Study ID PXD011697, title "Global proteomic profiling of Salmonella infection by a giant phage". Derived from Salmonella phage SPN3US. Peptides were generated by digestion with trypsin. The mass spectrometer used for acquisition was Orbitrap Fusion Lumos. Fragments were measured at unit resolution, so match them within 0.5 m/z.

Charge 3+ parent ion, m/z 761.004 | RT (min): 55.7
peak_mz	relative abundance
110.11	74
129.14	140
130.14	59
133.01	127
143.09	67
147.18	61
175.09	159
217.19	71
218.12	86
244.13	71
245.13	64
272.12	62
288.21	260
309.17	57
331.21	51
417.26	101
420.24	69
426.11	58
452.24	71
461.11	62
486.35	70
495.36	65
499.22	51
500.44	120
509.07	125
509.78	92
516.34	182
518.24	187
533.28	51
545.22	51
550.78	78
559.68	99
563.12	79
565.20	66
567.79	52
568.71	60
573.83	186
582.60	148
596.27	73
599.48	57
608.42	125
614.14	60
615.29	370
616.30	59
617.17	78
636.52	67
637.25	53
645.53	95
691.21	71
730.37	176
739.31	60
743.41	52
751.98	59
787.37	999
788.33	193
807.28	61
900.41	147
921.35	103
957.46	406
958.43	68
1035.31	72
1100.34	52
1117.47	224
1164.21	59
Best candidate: [+42.0106]-M[+15.9949]HVHDENNEC[+57.0215]GIGDVVEIR
Reliability: 0.65
Could also be: none in contention
Precursor neutral mass: 2279.990 Da
Peak labels:
110.11 imm(H)
175.09 y1
288.21 y2
417.26 y3
426.11 b3
499.22 y4-NH3
516.34 y4
518.24 b8++
545.22 b4-H2O
559.68 y10++
563.12 b4
573.83 b9-H2O++
582.60 b9++
615.29 y5
616.30 y5 iso1
691.21 b11++
730.37 y6
787.37 y7
788.33 y7 iso1
807.28 b6
900.41 y8
921.35 b7
957.46 y9
958.43 y9 iso1
1035.31 b8
1117.47 y10